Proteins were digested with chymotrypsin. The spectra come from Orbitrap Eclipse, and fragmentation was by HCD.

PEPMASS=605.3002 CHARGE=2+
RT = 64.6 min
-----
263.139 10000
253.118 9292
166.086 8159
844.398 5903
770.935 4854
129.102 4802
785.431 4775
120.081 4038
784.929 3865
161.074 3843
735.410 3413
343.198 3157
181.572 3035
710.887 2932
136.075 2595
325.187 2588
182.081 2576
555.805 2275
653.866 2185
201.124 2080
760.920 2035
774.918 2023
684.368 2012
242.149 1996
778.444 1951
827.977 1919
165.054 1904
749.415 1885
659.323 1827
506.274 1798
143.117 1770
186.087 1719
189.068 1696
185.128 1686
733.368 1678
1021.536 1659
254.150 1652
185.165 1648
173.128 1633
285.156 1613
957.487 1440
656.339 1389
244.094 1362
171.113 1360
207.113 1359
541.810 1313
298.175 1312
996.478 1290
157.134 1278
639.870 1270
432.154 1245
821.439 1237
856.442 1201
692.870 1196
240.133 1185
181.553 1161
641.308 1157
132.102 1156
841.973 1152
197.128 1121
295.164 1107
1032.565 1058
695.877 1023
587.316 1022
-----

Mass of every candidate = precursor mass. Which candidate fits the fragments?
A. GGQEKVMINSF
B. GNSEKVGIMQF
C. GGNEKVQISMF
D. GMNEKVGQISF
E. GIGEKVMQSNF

GMNEKVGQISF (D). Ion matches (b and y): 3 for A, 1 for B, 1 for C, 9 for D and 2 for E.

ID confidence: confident
Assignments: 166.086 -> y1 | 253.118 -> y2 | 778.444 -> y7 | 1021.536 -> y9 | 189.068 -> b2 | 432.154 -> b4 | 659.323 -> b6 | 844.398 -> b8 | 957.487 -> b9 | 641.308 -> b6-H2O | 161.074 -> a2 | 285.156 -> int VGQ | 120.081 -> imm(F)